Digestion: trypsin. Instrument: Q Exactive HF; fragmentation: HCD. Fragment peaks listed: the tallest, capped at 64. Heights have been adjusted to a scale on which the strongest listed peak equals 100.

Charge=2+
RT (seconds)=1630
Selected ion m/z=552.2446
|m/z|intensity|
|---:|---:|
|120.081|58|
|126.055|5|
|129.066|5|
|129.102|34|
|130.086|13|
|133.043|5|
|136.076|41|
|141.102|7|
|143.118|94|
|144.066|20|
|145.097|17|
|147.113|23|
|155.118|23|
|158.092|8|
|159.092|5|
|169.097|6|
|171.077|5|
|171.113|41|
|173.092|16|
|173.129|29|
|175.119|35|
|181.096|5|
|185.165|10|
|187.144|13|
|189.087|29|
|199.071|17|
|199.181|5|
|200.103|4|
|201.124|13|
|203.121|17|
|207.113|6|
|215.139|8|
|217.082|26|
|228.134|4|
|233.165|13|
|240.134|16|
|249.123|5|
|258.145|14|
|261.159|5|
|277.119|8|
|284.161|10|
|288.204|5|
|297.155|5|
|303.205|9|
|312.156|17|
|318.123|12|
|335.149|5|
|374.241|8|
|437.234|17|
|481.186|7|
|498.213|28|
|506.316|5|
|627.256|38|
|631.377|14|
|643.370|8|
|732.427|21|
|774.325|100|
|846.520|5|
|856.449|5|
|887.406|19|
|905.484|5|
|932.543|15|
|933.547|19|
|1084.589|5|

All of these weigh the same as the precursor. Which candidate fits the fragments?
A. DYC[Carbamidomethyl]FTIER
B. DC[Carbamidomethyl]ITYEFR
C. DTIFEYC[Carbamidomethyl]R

Best fit: C

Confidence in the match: 99%
Peak assignments: 120.08 = imm. F | 133.04 = imm. C(cam) | 136.08 = imm. Y | 158.09 = y1-NH3 | 175.12 = y1 | 187.14 = internal TI-CO | 189.09 = a2 | 199.07 = b2-H2O | 215.14 = internal TI | 217.08 = b2 | 233.17 = internal IF-CO | 249.12 = internal FE-CO | 261.16 = internal IF | 277.12 = internal FE | 312.16 = b3-H2O | 318.12 = y2-NH3 | 335.15 = y2 | 481.19 = y3-NH3 | 498.21 = y3 | 627.26 = y4 | 774.33 = y5 | 887.41 = y6